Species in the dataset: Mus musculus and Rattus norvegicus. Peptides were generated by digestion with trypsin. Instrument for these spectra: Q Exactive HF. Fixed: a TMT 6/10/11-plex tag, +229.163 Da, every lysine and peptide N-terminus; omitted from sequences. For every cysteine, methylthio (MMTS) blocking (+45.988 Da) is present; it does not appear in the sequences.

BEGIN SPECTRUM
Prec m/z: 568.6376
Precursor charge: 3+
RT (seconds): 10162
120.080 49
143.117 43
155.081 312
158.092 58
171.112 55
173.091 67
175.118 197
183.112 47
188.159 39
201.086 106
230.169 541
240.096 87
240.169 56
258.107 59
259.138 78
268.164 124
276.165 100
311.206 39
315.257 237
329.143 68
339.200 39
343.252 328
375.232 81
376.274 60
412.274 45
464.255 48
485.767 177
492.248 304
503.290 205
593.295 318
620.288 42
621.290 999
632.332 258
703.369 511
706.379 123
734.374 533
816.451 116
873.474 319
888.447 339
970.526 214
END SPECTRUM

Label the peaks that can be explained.
internal GL-CO = 143.117; internal PG = 155.081; y1-NH3+ = 158.092; internal GL = 171.112; internal AE-CO = 173.091; y1+ = 175.118; internal AE = 201.086; whole tag = 230.169; internal EQ-H2O = 240.096; internal EQ = 258.107; y2-NH3+ = 259.138; internal LPG = 268.164; y2+ = 276.165; a1+ = 315.257; internal AEQ = 329.143; internal PGLA = 339.200; b1+ = 343.252; y3+ = 375.232; a2+ = 464.255; y9++ = 485.767; b2+ = 492.248; y4+ = 503.290; a3+ = 593.295; b3+ = 621.290; y5+ = 632.332; y6+ = 703.369; a4+ = 706.379; b4+ = 734.374; y7+ = 816.451; y8+ = 873.474; b6+ = 888.447; y9+ = 970.526

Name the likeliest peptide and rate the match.
ICELPGLAEQVTR 99%

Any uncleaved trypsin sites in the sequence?
No site was missed.

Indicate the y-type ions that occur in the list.
y1, y2, y3, y4, y5, y6, y7, y8 and y9.

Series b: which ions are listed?
b1, b2, b3, b4 and b6.